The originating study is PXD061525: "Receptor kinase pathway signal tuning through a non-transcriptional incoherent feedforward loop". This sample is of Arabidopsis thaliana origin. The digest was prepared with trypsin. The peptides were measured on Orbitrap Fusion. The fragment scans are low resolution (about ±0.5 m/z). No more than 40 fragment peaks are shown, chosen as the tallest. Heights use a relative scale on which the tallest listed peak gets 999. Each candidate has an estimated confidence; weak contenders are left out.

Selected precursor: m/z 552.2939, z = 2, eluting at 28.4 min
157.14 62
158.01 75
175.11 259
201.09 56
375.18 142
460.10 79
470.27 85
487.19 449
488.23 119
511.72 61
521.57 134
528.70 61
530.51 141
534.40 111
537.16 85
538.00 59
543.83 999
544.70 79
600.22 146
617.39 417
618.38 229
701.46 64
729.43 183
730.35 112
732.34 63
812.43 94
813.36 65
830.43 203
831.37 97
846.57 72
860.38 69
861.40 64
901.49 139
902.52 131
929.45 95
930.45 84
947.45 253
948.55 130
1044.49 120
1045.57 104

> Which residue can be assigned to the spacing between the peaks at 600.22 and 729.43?
A residue mass of 129.04, that of glutamate (E), matches the observed gap of 129.21.

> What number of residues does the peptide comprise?
Length: 10 residues.

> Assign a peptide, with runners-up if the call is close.
RSGADIETVR, probability 0.99

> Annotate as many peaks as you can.
y1 175.11, y3 375.18, y5 617.39, y6 732.34, y8 860.38, y9 947.45, b5 487.19, b6 600.22, b7 729.43, b8 830.43, b9 929.45, y1-H2O 157.14, y1-NH3 158.01, b5-NH3 470.27, b8-H2O 812.43, a7 701.46, a9 901.49, b5 isotope 488.23, b7 isotope 730.35, b8 isotope 831.37, y9 isotope 948.55

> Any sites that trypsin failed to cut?
Number missed: 1, directly after R1.